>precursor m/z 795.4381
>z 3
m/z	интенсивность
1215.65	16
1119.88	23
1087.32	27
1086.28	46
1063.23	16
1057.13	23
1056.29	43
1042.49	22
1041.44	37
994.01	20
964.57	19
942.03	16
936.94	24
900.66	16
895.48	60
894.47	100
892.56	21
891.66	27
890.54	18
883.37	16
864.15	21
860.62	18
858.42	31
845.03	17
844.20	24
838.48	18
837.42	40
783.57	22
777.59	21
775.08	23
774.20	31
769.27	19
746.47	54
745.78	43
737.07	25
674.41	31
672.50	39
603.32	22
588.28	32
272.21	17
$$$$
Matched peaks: y5 = 603.32, y6 +A = 674.41, y7 +Y = 837.42, y8 +G = 894.47, y9 +F = 1041.44, b6 = 746.47, b8 +GS = 890.54, b11 +PVE = 1215.65, b12(2+) +Q = 672.50, b13(2+) +F = 745.78, b14(2+) +G = 774.20, b16(2+) +YA = 891.66, b17(2+) +T = 942.03, b19(2+) +EI = 1063.23, b13-H2O(2+) = 737.07, b20(2+) or y20-H2O(2+) = 1119.88, y7 isotope = 838.48, y8 isotope = 895.48, y9 isotope = 1042.49
Plausible peptides:
- KPLIFFGSPVEQFGYATEILK, probability 99%
Elemental formula: C116H174N24O30 | Calculated monoisotopic mass: 2383.2828 Da | Precursor mass error: +4.1 ppm | Share of listed intensity explained: 56% | Precursor neutral mass: 2383.292 Da

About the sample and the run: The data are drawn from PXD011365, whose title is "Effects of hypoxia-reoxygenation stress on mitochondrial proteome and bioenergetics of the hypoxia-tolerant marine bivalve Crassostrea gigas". Organism: Magallana gigas. The sample: material: gill mitochondria; extract: phosphoprotein-enriched mitochondrial proteins. Digestion enzyme: trypsin. Fragment m/z values are accurate only to about 0.5.